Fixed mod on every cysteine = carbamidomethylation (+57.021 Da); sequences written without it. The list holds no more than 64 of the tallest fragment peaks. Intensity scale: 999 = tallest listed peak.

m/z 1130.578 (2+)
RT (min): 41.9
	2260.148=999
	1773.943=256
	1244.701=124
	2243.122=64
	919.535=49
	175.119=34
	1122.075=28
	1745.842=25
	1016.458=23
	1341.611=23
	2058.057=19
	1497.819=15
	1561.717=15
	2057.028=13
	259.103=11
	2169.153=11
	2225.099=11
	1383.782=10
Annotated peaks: 175.119 = y1 +R; 919.535 = y9; 1244.701 = y12 +PVE; 1773.943 = y16; 259.103 = b3 +SNG; 1016.458 = b9; 1341.611 = b12 +PVE; 1561.717 = b14 +GY; 1745.842 = b16 +LA; 1383.782 = y13-NH3; 1497.819 = y14-NH3; 1122.075 = p-NH3^2; 2260.148 = p
Peptide call: SNGLDCVNRPVEGYLAVAAVR - strong, 90%
Calculated mass: 2259.1430 Da
Protein match: Lactotransferrin (Ltf, P08071)
Order not shown by the fragments: S1-G3, L4-D5, C6-R9, P10-E12, G13-Y14, L15-A16, V17-V20

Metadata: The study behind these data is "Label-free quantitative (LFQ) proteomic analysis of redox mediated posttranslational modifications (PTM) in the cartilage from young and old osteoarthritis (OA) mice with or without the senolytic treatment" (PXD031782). Biological source: Mus musculus. Recorded for this sample: strain: C57BL/6; material: knee joint cartilage; health: osteoarthritis (anterior cruciate ligament transection). Peptides were generated by digestion with trypsin. Instrument = Q Exactive HF.